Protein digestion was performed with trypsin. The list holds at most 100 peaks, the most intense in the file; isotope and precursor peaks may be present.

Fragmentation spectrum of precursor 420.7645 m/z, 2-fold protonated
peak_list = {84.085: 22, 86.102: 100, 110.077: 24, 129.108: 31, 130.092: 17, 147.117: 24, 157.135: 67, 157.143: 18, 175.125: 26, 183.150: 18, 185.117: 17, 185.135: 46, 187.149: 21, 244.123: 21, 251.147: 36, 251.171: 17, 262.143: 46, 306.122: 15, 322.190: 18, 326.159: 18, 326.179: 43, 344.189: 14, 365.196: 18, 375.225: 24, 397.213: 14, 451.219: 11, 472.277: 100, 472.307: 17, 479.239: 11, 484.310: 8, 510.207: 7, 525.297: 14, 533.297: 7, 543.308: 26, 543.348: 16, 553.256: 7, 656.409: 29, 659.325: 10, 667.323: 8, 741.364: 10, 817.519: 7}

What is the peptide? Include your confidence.
ALIAPLDK
Conf.: 99%

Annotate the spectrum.
| m/z | ion |
|---|---|
| 157.14 | a2 |
| 262.14 | y2 |
| 375.23 | y3 |
| 397.21 | int. APLD |
| 472.28 | y4 |
| 525.30 | y5-H2O |
| 543.31 | y5 |
| 656.41 | y6 |

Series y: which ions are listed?
y2, y3, y4, y5 and y6.

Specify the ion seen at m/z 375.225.
Peak m/z 375.225 -> y3: the last 3 residues (LDK), charge 1+.

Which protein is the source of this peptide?
Flagellar hook-associated protein 2 (fliD, P96786, Helicobacter pylori), residues 31 to 38.